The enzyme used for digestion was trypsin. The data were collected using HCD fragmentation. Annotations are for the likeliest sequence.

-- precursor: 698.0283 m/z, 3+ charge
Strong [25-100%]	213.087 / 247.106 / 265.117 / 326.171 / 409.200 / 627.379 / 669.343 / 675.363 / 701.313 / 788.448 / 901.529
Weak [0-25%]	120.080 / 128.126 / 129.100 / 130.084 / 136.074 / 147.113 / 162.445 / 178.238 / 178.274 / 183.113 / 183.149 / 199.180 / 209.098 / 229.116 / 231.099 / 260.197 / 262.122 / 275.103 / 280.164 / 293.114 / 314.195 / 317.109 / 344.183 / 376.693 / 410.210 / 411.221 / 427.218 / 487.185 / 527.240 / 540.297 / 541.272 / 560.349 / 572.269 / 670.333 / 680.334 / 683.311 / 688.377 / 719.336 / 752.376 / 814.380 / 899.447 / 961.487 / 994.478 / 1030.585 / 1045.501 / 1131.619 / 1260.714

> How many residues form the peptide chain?
Residue count: 18.

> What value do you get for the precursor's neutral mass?
Using (m/z − 1.00728) × 3, the mass is 2091.063 Da.

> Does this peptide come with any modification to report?
No, none to report.

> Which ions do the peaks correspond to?
  130.084 y1-NH3
  136.074 Y immonium
  147.113 y1
  213.087 int PD
  229.116 int DL
  231.099 int ET
  260.197 y2
  265.117 a2
  275.103 b2-H2O
  293.114 b2
  317.109 int DNS
  326.171 int PDL
  344.183 int TLE
  427.218 int PDLT
  487.185 b4-H2O
  560.349 y5
  669.343 int PDLTLE
  675.363 y6
  701.313 b6-H2O
  719.336 b6
  788.448 y7
  901.529 y8
  1030.585 y9
  1131.619 y10

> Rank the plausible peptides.
EYPDLTLETELIDNSVLK
Confidence: 99%

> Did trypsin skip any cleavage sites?
No missed cleavages.

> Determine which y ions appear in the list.
y1, y2, y5, y6, y7, y8, y9 and y10.

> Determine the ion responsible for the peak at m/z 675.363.
The ion observed at m/z 675.363 is y6. It represents the last 6 residues (DNSVLK), charge 1+.

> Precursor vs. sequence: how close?
The calculated m/z comes out at 698.0281, for an error of +0.4 ppm.